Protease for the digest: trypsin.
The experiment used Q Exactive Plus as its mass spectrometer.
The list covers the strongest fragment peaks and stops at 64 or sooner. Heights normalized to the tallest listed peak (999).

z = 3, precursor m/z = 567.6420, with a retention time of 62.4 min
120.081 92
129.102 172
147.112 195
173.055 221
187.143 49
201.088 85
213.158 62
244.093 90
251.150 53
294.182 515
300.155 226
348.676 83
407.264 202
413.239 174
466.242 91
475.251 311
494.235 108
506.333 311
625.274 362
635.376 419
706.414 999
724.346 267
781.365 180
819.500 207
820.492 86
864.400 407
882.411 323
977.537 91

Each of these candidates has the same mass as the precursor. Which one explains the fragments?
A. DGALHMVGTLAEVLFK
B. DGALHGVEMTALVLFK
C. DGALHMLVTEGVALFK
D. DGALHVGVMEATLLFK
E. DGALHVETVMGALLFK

A; DGALHMVGTLAEVLFK. Count the b and y ions that match: 14 for A, 7 for B, 7 for C, 6 for D and 6 for E.

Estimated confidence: 0.99
Fragment ions:
imm(F) 120.081
y1-H2O 129.102
y1 147.112
b2 173.055
int AE 201.088
int VL 213.158
b3 244.093
int LH 251.150
y2 294.182
int AEV 300.155
y3 407.264
int LAEV 413.239
a5 466.242
b5 494.235
y4 506.333
b6 625.274
y5 635.376
y6 706.414
b7 724.346
b8 781.365
y7 819.500
b9-H2O 864.400
b9 882.411